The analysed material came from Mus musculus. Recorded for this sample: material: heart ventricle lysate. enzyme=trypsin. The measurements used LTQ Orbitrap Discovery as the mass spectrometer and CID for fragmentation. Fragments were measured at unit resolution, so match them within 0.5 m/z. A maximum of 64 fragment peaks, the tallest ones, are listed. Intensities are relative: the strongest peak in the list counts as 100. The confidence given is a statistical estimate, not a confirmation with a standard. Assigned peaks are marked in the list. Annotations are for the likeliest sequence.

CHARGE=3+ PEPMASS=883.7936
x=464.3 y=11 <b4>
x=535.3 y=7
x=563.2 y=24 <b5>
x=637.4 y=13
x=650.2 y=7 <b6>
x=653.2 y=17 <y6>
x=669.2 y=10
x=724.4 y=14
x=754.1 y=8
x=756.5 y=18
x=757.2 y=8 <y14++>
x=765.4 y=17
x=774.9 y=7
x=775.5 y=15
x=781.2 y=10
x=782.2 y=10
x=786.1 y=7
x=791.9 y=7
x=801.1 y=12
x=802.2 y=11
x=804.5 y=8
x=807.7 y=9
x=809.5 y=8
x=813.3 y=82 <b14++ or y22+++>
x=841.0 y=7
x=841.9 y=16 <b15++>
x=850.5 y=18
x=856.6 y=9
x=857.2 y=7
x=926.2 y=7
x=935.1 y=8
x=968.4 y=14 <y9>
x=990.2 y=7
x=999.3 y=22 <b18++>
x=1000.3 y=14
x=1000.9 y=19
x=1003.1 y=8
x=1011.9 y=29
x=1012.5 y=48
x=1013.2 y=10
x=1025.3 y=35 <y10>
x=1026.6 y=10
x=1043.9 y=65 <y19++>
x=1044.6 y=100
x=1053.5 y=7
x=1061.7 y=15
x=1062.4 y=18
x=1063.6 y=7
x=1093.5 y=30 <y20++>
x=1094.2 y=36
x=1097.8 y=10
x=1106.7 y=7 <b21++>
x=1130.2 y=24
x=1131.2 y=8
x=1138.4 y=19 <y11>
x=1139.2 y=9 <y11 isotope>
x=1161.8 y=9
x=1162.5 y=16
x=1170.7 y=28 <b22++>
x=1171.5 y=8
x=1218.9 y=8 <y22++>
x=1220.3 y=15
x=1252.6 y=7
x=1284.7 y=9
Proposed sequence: LVNHVSSM[+15.9949]RPNIFLGVSEGSAQYK
Reliability: confident, 99%
Modifications: oxidation on M8; Calculated monoisotopic mass: 2648.3381 Da; Precursor error: +7.9 ppm; Explained intensity: 37%; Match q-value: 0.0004; Organism: Mus musculus; Measured neutral mass: 2648.359 Da; Residues the ladder does not order: L1-V2, N3-H4, S7-P10, N11-F13, V16-E18, G19-A21, Y23-K24